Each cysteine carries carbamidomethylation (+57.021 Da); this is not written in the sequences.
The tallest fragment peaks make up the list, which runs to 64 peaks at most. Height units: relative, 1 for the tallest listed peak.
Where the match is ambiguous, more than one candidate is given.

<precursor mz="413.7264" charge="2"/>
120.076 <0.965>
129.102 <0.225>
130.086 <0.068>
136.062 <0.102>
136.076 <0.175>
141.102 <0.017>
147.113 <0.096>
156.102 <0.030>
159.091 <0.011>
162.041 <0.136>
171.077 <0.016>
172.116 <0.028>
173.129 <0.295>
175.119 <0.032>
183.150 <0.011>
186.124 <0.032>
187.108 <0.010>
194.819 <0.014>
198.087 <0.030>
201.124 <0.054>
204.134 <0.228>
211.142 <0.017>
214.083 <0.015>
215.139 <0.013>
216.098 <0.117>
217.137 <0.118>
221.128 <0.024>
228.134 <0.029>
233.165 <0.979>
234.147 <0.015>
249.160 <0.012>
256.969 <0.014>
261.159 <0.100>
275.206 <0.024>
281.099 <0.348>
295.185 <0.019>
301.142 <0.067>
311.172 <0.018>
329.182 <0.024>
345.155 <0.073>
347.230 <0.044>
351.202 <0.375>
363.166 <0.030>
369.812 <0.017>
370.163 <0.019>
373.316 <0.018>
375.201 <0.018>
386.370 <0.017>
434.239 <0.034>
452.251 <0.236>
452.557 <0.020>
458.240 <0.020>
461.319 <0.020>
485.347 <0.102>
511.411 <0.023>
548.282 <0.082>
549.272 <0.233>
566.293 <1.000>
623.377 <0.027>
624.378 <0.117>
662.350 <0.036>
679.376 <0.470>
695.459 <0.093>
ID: FLNTFGK
Probability correct: 0.99
Modified residues: none; Molecular formula: C40H59N9O10; Intensity explained: 60%; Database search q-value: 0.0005; From protein: Heat shock protein 90, putative (PF3D7_1443900, Q8IL32); Residues: 532-538
Assignments: 129.102 = y1-H2O+; 130.086 = y1-NH3+; 147.113 = y1+; 186.124 = y2-H2O+; 187.108 = y2-NH3+; 198.087 = int NT-H2O; 204.134 = y2+; 216.098 = int NT; 228.134 = int LN; 233.165 = a2+; 261.159 = b2+; 311.172 = int LNT-H2O; 329.182 = int LNT; 345.155 = int NTF-H2O; 351.202 = y3+; 363.166 = int NTF; 375.201 = b3+; 434.239 = y4-H2O+; 452.251 = y4+; 458.240 = b4-H2O+; 548.282 = y5-H2O+; 549.272 = y5-NH3+; 566.293 = y5+; 662.350 = y6-NH3+; 679.376 = y6+

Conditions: The origin of the sample is Plasmodium falciparum 3D7. Conditions of this sample: strain: 3D7; material: schizont-stage parasites (saponin-lysed infected erythrocytes); treatment: vehicle (DMSO); time: 11 hours labelling, 34 to 45 hours post-invasion; medium: RPMI 1640 with Albumax II; extract: YnMyr-labelled proteins, neutravidin enriched. Proteins were proteolysed with trypsin. MS/MS acquired on Q Exactive.